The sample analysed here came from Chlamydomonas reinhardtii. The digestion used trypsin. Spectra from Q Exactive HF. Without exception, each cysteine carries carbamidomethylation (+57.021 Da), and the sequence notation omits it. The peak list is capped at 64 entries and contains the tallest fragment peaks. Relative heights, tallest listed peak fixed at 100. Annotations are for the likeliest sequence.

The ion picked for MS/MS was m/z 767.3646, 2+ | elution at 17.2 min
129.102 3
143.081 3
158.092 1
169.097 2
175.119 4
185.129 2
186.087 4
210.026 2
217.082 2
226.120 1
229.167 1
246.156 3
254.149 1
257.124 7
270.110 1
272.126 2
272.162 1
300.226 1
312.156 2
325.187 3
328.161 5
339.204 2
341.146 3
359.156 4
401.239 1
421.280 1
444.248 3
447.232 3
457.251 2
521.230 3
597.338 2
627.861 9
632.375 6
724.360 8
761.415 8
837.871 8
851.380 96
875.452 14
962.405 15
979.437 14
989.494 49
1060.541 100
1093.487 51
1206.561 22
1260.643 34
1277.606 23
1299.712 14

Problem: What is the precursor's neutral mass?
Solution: Neutral mass: 1532.715 Da; formula: (m/z − 1.00728) × 2.

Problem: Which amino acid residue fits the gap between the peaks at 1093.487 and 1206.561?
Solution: The residue mass of leucine or isoleucine (L/I) is 113.084, which matches the gap of 113.074.

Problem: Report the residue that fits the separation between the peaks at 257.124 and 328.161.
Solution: Delta = 71.037; match: alanine (A) (residue mass 71.037).

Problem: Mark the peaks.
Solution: y7 851.380; y9 1093.487; y11 1277.606; y10 1206.561; y8-NH3 962.405; y8 979.437; b3 257.124; b4 328.161; b2 186.087; y1 175.119; y4 447.232; int AA 143.081; int AL 185.129; int QP 226.120; a2 158.092

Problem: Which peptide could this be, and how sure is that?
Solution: NAAALNQPCFGQSR (99%)